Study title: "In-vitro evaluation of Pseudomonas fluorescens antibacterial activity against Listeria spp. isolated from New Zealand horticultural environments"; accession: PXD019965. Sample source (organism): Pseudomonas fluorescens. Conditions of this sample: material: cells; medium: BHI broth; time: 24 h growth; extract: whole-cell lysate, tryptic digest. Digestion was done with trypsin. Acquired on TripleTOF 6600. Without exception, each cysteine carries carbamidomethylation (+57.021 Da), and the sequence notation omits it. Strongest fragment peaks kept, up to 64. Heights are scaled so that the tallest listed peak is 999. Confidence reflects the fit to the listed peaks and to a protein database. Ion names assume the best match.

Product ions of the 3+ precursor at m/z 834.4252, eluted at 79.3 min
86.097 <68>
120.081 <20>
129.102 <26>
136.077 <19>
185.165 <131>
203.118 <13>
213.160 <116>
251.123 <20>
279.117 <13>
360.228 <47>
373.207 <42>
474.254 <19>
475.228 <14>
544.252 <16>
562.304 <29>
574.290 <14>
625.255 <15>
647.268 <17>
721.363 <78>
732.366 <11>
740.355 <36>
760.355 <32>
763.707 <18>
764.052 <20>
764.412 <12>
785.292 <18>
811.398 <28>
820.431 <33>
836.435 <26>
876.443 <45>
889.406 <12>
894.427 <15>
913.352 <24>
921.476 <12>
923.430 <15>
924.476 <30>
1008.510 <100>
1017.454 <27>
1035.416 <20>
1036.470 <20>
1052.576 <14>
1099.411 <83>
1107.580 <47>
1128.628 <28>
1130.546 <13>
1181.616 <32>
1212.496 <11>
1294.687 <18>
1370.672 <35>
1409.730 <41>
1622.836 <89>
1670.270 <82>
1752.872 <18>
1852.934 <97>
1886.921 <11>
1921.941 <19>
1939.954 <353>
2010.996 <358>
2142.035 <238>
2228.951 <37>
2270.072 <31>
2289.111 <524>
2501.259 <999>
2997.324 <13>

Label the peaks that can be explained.
y3+ (373.207) | y4+ (474.254) | y6+ (740.355) | y7+ (811.398) | y8+ (924.476) | y9+ (1052.576) | y10+ (1181.616) | y11+ (1294.687) | y12+ (1409.730) | y15+ (1622.836) | y16++ (876.443) | y17+ (1852.934) | y18+ (1939.954) | y19+ (2010.996) | y20+ (2142.035) | y21+ (2289.111) | y21+++ (763.707) | b2+ (213.160) | b3+ (360.228) | b5+ (562.304) | y1-H2O+ (129.102) | y18-H2O+ (1921.941) | b7-H2O+ (732.366) | a2+ (185.165) | parent+ (2501.259) | internal FM-CO (251.123) | internal FM (279.117) | immonium L/I (86.097) | immonium F (120.081)

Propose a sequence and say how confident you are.
IVFMASTEGGVDIEKIAHETPEK (confidence 0.99)